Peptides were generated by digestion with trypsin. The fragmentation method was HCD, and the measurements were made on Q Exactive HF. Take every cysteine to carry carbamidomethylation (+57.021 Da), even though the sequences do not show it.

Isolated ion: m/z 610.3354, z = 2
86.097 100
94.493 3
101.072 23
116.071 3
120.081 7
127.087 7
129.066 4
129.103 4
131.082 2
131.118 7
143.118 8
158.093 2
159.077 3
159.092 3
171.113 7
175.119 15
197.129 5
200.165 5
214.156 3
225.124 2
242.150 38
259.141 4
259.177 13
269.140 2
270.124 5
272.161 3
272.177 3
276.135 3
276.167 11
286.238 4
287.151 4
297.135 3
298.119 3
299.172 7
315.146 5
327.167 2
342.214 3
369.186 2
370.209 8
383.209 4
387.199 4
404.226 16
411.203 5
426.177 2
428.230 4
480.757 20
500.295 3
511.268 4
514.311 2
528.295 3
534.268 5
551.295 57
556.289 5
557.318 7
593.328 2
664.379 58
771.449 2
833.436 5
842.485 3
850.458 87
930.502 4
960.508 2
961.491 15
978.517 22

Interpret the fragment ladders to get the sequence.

Precursor: m/z 610.3354; charge: 2+; neutral mass: 1218.656 Da.

The y ladder begins at 19.018 (water plus a proton) and is read from the C-terminus:
y1 175.119: +156.101 = R
y2 276.167: +101.048 = T
y3 404.226: +128.059 = Q
y4 551.295: +147.069 = F
y5 664.379: +113.084 = L/I
y6 850.458: +186.079 = W
y7 978.517: +128.059 = Q
The last y ion falls 241.15 short of MH+, which corresponds to possibly L/I + Q

b-ion ladder, read starting at the N-terminus, from a single proton (1.007):
b? 129.066: +128.059 = possibly Q, or A + G
b? 242.150: +113.084 = L/I
b? 370.209: +128.059 = Q
b? 556.289: +186.080 = W

These steps get as far as <gap 128.059>LQWLFQTR, leaving the gaps open. Mass does not tell L from I, so L stands for either.

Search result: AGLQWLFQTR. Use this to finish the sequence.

128.059 = AG (calculated 128.059)
Total: 1218.651 Da calculated, 1218.656 Da from the precursor.

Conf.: 99%
Labelled peaks: 86.097 imm L/I, 101.072 a2, 120.081 imm F, 129.066 b2, 143.118 GL-CO internal, 158.093 y1-NH3, 159.092 imm W, 171.113 GL internal, 175.119 y1, 214.156 a3, 242.150 b3, 259.141 y2-NH3, 276.135 FQ internal, 276.167 y2, 287.151 QW-CO internal, 299.172 GLQ internal, 315.146 QW internal, 342.214 a4, 370.209 b4, 387.199 y3-NH3, 404.226 y3, 428.230 LQW internal, 480.757 y7-H2O++, 528.295 a5, 534.268 y4-NH3, 551.295 y4, 556.289 b5, 664.379 y5, 833.436 y6-NH3, 850.458 y6, 960.508 y7-H2O, 961.491 y7-NH3, 978.517 y7